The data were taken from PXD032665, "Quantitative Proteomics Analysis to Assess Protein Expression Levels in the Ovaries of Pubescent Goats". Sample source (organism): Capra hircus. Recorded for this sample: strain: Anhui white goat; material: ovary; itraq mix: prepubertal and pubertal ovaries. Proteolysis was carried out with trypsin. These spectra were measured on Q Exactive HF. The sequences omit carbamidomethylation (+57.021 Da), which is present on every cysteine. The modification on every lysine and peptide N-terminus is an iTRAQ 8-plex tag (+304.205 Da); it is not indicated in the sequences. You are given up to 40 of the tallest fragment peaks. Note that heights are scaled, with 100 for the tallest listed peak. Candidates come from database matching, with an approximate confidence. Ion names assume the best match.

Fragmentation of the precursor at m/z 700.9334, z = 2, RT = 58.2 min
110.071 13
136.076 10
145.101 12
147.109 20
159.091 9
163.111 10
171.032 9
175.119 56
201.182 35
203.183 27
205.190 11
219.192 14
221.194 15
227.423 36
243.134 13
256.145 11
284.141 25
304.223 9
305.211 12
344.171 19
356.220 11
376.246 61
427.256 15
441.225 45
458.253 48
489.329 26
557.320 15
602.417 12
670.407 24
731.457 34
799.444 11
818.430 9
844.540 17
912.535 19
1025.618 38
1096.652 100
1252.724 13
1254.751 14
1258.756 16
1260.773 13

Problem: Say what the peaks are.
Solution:
  175.119 y1
  458.253 y3
  557.320 y4
  670.407 y5
  799.444 y6
  912.535 y7
  1025.618 y8
  376.246 b1
  489.329 b2
  602.417 b3
  731.457 b4
  844.540 b5
  344.171 y2-17
  441.225 y3-17
  243.134 internal LE
  256.145 internal PW-28
  284.141 internal PW
  356.220 internal LLE
  159.091 Imm-W
  305.211 tag ion

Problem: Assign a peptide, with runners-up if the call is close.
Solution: ALLELVPWR, probability 99%

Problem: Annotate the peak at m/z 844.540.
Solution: The m/z 844.540 peak is b5, meaning the first 5 residues (ALLEL), charge 1+.

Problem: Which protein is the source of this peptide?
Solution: Dystonin (DST, A0A452G6L7), residues 5711 to 5719; it is shared, with other genes numbering 11.